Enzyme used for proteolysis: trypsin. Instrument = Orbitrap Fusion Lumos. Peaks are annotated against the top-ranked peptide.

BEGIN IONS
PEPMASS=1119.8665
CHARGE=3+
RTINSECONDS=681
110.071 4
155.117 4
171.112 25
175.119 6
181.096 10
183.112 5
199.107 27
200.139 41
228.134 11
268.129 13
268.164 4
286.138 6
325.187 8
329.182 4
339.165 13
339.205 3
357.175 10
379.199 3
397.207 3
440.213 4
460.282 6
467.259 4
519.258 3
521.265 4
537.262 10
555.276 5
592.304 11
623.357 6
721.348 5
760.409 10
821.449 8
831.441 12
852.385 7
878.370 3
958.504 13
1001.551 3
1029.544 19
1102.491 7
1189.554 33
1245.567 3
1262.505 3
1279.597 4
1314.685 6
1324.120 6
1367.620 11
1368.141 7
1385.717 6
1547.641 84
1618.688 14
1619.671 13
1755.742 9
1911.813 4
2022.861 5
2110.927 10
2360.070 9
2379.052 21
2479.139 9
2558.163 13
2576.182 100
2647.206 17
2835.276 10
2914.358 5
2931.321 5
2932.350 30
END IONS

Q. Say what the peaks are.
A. 110.071 -> imm(H) | 171.112 -> int GL | 175.119 -> y1 | 181.096 -> int PT-H2O | 199.107 -> int PT | 200.139 -> a2 | 228.134 -> b2 | 268.129 -> int PTS-H2O | 268.164 -> int PGL | 286.138 -> int PTS | 325.187 -> b3 | 339.205 -> int PGLA | 357.175 -> int PTSA | 397.207 -> int PTPT | 467.259 -> int PGLAQ | 521.265 -> y5 | 555.276 -> int PTPTSA | 592.304 -> y6 | 721.348 -> y7 | 852.385 -> y8 | 878.370 -> y16++ | 1102.491 -> y10 | 1189.554 -> y23++ | 1262.505 -> y11 | 1279.597 -> y25-H2O++ | 1324.120 -> y26++ | 1367.620 -> y27++ | 1547.641 -> y14 | 1618.688 -> y15 | 1755.742 -> y16 | 1911.813 -> y18 | 2022.861 -> y19-NH3 | 2110.927 -> y20 | 2360.070 -> y23-H2O | 2479.139 -> y24 | 2558.163 -> y25-H2O | 2576.182 -> y25 | 2647.206 -> y26 | 2835.276 -> y28 | 2914.358 -> y29-H2O | 2932.350 -> y29

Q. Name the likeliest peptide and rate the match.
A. NLPTPTSAPTPGLAQGVHAPSTC(cam)SYMEATASSR
Estimated probability: 99%

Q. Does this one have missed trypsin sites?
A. No, none.

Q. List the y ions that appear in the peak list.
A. y1, y5, y6, y7, y8, y10, y11, y14, y15, y16, y18, y20, y23, y24, y25, y26, y27, y28 and y29.

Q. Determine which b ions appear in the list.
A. b2 and b3.